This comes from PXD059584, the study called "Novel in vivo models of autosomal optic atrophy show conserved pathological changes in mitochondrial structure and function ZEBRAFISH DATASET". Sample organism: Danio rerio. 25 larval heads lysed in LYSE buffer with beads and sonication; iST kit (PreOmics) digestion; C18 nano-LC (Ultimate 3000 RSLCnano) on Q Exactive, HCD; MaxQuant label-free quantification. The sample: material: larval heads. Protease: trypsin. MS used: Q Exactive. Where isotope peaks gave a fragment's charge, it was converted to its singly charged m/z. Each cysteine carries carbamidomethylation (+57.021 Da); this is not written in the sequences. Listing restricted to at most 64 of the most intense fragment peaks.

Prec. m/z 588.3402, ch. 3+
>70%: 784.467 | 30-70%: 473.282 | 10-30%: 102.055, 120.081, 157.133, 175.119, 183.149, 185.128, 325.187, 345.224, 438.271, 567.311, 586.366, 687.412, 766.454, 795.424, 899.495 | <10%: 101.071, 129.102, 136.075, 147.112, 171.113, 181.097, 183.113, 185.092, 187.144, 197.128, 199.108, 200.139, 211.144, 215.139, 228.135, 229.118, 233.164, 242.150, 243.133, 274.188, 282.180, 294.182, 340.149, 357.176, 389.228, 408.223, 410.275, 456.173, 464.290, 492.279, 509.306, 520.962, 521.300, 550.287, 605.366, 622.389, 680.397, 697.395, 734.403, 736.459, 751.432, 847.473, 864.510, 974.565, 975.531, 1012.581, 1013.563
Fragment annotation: y1 at 175.119; y4 at 473.282; y5 at 586.366; b3 at 340.149; a2 at 197.128; imm Q at 101.071
Proposed peptides:
1. [-17.0265]-QLDSGLLLVTGPLAINR, probable
PTMs: cyclisation to pyroglutamate on the N-terminus
Elemental formula: C79H135N21O24
Explained intensity: 16%
Source protein: Large ribosomal subunit protein eL6 (rpl6, Q567N5)
Position in protein: 144-160
Measured neutral mass: 1761.999 Da